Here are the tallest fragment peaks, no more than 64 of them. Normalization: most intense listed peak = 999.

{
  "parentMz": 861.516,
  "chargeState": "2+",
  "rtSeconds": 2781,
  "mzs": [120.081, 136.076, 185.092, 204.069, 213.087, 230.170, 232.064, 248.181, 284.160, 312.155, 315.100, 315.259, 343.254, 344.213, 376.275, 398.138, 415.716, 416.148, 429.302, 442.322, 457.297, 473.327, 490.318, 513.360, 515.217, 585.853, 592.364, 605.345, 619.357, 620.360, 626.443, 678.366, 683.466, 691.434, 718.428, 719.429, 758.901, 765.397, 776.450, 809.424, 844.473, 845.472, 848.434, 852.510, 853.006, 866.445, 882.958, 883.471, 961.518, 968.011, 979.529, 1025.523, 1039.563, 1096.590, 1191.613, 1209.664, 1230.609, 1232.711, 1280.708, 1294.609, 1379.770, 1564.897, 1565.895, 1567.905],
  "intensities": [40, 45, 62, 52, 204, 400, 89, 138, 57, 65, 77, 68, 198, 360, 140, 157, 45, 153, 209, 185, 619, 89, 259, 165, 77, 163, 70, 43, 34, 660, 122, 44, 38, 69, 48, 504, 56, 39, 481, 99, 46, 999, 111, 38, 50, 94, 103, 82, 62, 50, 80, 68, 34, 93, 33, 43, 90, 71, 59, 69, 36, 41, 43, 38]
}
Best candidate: [+229.1629]-LVALGGTYLDNK[+229.1629]
How sure: firm, 99%
PTMs: a TMT 6/10/11-plex tag on the N-terminus and a TMT 6/10/11-plex tag on K12; Matched intensity: 24%; Cleavages seen: 9 of 11; Observed mass: 1721.017 Da
Assignments: 136.08 [imm Y], 230.17 [tag ion], 315.26 [a1], 343.25 [b1], 376.28 [y1], 442.32 [b2], 490.32 [y2], 513.36 [b3], 605.35 [y3], 626.44 [b4], 683.47 [b5], 718.43 [y4], 852.51 [prec-H2O++], 853.01 [prec-NH3++], 1039.56 [y7], 1096.59 [y8], 1209.66 [y9], 1232.71 [b10], 1280.71 [y10], 1379.77 [y11]

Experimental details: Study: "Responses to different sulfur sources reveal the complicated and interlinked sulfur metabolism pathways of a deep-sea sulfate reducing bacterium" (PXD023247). This sample is of Oceanidesulfovibrio marinus origin. Sample conditions: run type: fraction series; strain: CS1; material: cells. For digestion, trypsin was used. Measured on Q Exactive Plus (HCD).